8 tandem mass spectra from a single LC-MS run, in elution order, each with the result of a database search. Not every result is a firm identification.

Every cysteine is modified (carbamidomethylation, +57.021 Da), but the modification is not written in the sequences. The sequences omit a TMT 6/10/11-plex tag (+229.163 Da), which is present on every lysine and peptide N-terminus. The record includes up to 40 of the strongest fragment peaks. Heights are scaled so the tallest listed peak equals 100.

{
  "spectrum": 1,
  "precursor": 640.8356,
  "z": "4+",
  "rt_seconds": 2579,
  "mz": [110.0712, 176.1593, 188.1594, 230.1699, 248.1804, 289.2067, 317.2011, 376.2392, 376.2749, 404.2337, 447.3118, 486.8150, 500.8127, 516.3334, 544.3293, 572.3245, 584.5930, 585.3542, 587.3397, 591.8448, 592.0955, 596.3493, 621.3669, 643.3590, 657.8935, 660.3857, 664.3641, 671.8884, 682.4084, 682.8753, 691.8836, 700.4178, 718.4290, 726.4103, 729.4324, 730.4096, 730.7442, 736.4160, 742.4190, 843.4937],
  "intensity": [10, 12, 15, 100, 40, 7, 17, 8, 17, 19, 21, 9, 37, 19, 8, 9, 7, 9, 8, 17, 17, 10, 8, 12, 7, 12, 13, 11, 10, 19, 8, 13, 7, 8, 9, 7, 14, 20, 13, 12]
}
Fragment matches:
230.1699 → whole tag
289.2067 → a_1
317.2011 → b_1
376.2392 → a_2
376.2749 → y_1
404.2337 → b_2
447.3118 → y_2
500.8127 → b_6 2+
516.3334 → y_3-H3PO4
544.3293 → a_4
572.3245 → b_4
621.3669 → b_9 2+
643.3590 → b_5
671.8884 → b_10 2+
700.4178 → y_5-H3PO4
Rank 1: SSPAAKPGSTPS(+79.97)RPSS(+79.97)AK
How sure: tentative
Next best: SSPAAKPGST(+79.97)PSRPSS(+79.97)AK, doubtful; SSPAAKPGSTPS(+79.97)RPS(+79.97)SAK, doubtful

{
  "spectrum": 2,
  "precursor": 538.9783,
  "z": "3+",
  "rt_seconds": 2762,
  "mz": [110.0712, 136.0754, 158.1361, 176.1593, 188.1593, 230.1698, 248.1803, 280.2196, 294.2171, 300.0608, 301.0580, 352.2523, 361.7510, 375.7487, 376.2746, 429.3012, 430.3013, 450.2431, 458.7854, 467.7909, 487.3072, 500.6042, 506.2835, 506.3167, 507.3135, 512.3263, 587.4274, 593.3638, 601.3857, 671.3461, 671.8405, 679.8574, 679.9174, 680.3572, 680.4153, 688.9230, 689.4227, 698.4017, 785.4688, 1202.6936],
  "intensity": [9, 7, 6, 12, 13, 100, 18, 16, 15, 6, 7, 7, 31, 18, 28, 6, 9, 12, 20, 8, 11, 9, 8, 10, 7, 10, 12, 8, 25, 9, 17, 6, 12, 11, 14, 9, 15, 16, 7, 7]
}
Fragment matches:
136.0754 → immonium Y
230.1698 → whole tag
294.2171 → b_1 2+
375.7487 → b_2 2+
376.2746 → y_1
458.7854 → b_4-H3PO4 2+
487.3072 → y_2-NH3
506.3167 → p-H3PO4 3+
507.3135 → b_5-H3PO4 2+
587.4274 → b_1
601.3857 → y_3
Rank 1: KYPS(+79.97)PQK
How sure: confident
Next best: -
Mods: phosphorylation on S4 | Backbone bonds with an ion: 4 of 6 | Protein's organism: Homo sapiens | Order not shown by the fragments: P3-S4, P5-Q6

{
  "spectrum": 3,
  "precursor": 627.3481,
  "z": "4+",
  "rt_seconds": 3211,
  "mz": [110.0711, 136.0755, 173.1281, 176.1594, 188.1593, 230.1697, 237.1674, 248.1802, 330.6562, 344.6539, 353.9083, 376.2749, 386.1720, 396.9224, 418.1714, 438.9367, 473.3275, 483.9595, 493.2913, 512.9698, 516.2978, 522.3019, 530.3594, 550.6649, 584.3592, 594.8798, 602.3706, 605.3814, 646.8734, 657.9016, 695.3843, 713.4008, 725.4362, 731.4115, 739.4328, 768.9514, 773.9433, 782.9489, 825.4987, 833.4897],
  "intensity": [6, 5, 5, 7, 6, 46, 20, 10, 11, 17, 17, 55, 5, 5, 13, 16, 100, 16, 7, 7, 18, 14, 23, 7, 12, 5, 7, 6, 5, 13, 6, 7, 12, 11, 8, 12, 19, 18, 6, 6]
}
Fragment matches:
136.0755 → immonium Y
230.1697 → whole tag
237.1674 → y_2 2+
353.9083 → b_3 3+
376.2749 → y_1
396.9224 → b_4 3+
473.3275 → y_2
530.3594 → b_3 2+
584.3592 → y_3-H2O
594.8798 → b_4 2+
602.3706 → y_3
657.9016 → b_6-H3PO4 2+
713.4008 → y_4-H2O
731.4115 → y_4
739.4328 → b_7-H3PO4 2+
782.9489 → b_8-H3PO4 2+
Rank 1: KKDEGS(+79.97)YSLEEPK
How sure: confident
Next best: -
Mods: phosphorylation on S6 | Backbone bonds with an ion: 6 of 12 | Protein's organism: Homo sapiens | Order not shown by the fragments: K1-D3, G5-L9

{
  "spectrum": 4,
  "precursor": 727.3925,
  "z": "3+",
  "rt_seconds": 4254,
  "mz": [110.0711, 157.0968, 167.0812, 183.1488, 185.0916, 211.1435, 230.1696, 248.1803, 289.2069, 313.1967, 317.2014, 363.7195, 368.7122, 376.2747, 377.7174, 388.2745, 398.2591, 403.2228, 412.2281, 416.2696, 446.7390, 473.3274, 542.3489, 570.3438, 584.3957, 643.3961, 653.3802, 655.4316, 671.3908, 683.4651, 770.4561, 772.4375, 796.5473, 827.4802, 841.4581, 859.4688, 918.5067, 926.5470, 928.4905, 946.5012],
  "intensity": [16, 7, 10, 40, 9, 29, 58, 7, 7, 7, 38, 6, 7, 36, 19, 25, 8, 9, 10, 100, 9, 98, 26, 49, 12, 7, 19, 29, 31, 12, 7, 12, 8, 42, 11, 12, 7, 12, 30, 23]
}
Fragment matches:
157.0968 → int VG
167.0812 → int SP-H2O
183.1488 → int PL-CO
185.0916 → int SP
211.1435 → int PL
230.1696 → whole tag
289.2069 → a_1
317.2014 → b_1
376.2747 → y_1
388.2745 → a_2
398.2591 → b_2-H2O
416.2696 → b_2
473.3274 → y_2
542.3489 → y_3-H3PO4
570.3438 → b_4
643.3961 → a_5
653.3802 → b_5-H2O
655.4316 → y_4-H3PO4
671.3908 → b_5
770.4561 → y_5-H3PO4
772.4375 → b_6
827.4802 → y_6-H3PO4
841.4581 → b_7-H2O
859.4688 → b_7
918.5067 → a_8
926.5470 → y_7-H3PO4
928.4905 → b_8-H2O
946.5012 → b_8
Rank 1: SVPGTTSSPLVGDIS(+79.97)PK
How sure: confident
Next best: -
Mods: phosphorylation on S15 | Backbone bonds with an ion: 9 of 16 | Protein's organism: Homo sapiens | Order not shown by the fragments: P3-G4, P9-S15

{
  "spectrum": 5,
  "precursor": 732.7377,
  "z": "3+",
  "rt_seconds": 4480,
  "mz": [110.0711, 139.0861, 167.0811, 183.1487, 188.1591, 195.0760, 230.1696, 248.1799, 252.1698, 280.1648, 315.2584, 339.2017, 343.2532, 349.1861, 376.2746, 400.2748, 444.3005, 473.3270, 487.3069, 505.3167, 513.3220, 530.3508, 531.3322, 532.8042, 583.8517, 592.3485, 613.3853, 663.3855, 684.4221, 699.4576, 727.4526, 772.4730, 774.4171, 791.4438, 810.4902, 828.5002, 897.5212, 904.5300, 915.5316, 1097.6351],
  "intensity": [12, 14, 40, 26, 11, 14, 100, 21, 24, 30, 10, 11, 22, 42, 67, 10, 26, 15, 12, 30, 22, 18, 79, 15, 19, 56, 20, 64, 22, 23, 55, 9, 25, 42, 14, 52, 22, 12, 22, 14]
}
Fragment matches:
230.1696 → whole tag
315.2584 → a_1
339.2017 → int PIQ
343.2532 → b_1
376.2746 → y_1
444.3005 → b_2
487.3069 → y_2-H2O
505.3167 → y_2
513.3220 → b_3-H2O
531.3322 → b_3
592.3485 → y_3
663.3855 → y_4
699.4576 → a_5
727.4526 → b_5
774.4171 → y_5-NH3
791.4438 → y_5
810.4902 → b_6-H2O
828.5002 → b_6
897.5212 → b_7-H2O
904.5300 → y_6
915.5316 → b_7
1097.6351 → b_9-H3PO4
Rank 1: LTSPVTSIS(+79.97)PIQASEK
How sure: confident
Next best: -
Mods: phosphorylation on S9 | Backbone bonds with an ion: 12 of 15 | Protein's organism: Homo sapiens | Order not shown by the fragments: P4-V5, I8-P10

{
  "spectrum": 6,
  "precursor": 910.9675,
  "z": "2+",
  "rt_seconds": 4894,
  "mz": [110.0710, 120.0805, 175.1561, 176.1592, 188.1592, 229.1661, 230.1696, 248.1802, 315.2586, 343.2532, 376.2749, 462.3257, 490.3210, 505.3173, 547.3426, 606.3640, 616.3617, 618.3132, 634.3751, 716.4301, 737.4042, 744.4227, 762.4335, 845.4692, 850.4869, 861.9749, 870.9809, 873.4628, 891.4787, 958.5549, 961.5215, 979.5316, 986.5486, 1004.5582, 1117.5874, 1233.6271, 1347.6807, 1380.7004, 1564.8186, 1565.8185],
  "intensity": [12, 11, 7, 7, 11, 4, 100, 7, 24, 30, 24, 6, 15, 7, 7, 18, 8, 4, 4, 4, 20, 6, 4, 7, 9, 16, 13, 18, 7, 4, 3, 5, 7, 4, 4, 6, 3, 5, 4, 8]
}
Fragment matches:
120.0805 → immonium F
230.1696 → whole tag
315.2586 → a_1
343.2532 → b_1
376.2749 → y_1
462.3257 → a_2
490.3210 → b_2
505.3173 → y_2
547.3426 → b_3
606.3640 → y_3
616.3617 → b_4-H3PO4
737.4042 → y_4
744.4227 → b_5-H3PO4
850.4869 → y_5
861.9749 → p-H3PO4 2+
873.4628 → b_6-H3PO4
961.5215 → y_6-H2O
979.5316 → y_6
986.5486 → b_7-H3PO4
1117.5874 → b_8-H3PO4
1233.6271 → y_9-H3PO4
1347.6807 → b_10-H3PO4
1380.7004 → y_10-H3PO4
Rank 1: LFGS(+79.97)QEIMTEK
How sure: confident
Next best: -
Mods: phosphorylation on S4 | Backbone bonds with an ion: 9 of 10 | Protein's organism: Homo sapiens | Order not shown by the fragments: S4-Q5

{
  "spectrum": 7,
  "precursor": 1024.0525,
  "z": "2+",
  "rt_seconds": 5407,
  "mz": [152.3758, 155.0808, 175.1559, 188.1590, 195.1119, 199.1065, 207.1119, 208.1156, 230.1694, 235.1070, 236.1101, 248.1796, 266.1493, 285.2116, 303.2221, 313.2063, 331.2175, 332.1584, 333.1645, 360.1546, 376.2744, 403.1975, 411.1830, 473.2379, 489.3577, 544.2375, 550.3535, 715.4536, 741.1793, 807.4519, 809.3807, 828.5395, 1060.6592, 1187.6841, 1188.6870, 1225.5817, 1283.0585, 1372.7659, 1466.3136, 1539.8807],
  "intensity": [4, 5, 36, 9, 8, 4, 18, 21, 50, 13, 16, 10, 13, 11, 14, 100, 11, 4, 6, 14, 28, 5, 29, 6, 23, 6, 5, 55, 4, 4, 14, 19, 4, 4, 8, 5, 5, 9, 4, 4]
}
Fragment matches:
230.1694 → whole tag
266.1493 → int PPA
332.1584 → int SPF
360.1546 → int PFD
376.2744 → y_1
411.1830 → b_1
473.2379 → int PFDL
489.3577 → y_2
544.2375 → int PSPFD
715.4536 → y_4
828.5395 → y_5
1187.6841 → y_8
Rank 1: T(+79.97)PPAPSPFDLPELK
How sure: fairly confident
Next best: TPPAPS(+79.97)PFDLPELK, doubtful
Mods: phosphorylation on T1 | Backbone bonds with an ion: 6 of 13 | Protein's organism: Homo sapiens | Order not shown by the fragments: P2-S6, P7-D9, P11-E12

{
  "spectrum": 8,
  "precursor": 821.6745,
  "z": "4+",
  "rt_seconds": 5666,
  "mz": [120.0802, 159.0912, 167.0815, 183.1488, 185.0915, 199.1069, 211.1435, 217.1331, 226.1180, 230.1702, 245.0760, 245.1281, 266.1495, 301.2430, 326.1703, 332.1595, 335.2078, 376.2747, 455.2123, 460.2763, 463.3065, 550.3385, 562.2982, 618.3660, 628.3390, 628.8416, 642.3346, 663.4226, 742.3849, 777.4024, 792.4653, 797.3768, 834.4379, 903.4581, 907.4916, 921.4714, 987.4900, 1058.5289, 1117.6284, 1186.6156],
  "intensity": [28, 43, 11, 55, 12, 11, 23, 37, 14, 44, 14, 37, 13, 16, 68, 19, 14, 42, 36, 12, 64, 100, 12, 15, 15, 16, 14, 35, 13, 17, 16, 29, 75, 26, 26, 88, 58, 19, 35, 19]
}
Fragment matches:
120.0802 → immonium F
167.0815 → int SP-H2O
183.1488 → int IP-CO
185.0915 → int SP
211.1435 → int IP
217.1331 → int PF-CO
230.1702 → whole tag
245.0760 → int DE
245.1281 → int PF
301.2430 → a_1
326.1703 → int PLD
332.1595 → int SPF
376.2747 → y_1
455.2123 → int PLDE
463.3065 → y_2
550.3385 → y_3
618.3660 → b_4
663.4226 → y_4
792.4653 → y_5
834.4379 → b_6
903.4581 → b_7-H2O
907.4916 → y_6
921.4714 → b_7
1117.6284 → y_8
1186.6156 → b_10-H3PO4
Rank 1: VSTTTDSPVS(+79.97)PAQAASPFIPLDELSSK
How sure: fairly confident
Next best: -
Mods: phosphorylation on S10 | Backbone bonds with an ion: 10 of 26 | Protein's organism: Homo sapiens | Order not shown by the fragments: V1-T4, T5-D6, P8-I19, P20-L21

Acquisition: Taxonomy: Homo sapiens. Conditions of this sample: strain: KKU-213; material: biliary tract cancer cells; extract: IMAC phosphopeptide enrichment. Digested with trypsin. Spectra from Q Exactive.